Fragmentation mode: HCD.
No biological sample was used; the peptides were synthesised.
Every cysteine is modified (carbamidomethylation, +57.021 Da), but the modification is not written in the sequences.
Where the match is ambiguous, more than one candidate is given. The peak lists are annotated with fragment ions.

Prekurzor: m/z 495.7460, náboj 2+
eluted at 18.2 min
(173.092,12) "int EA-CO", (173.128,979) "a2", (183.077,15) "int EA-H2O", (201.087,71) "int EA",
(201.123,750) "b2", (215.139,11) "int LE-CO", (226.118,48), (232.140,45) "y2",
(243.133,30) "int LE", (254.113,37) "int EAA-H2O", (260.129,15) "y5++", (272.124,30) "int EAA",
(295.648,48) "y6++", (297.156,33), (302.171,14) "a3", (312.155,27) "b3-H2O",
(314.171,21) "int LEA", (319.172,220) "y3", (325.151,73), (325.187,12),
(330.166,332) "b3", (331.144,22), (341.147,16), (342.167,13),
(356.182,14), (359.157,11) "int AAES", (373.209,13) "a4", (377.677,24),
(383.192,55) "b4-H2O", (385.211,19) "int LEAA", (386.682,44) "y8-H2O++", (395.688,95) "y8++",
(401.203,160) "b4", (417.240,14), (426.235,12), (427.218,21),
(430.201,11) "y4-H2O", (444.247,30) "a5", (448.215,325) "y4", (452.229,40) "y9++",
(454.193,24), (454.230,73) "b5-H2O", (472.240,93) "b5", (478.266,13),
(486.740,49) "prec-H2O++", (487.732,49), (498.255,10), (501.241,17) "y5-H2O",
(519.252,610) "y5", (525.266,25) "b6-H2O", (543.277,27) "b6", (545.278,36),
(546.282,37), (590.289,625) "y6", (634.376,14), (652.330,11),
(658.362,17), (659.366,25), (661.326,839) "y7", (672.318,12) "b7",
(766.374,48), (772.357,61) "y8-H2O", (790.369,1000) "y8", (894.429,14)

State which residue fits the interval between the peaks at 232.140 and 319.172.
The gap amounts to 87.032; the matching residue is serine (S) at residue mass 87.032.

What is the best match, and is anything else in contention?
SLEAAAESGR
Estimated probability: 99%
Competing matches: -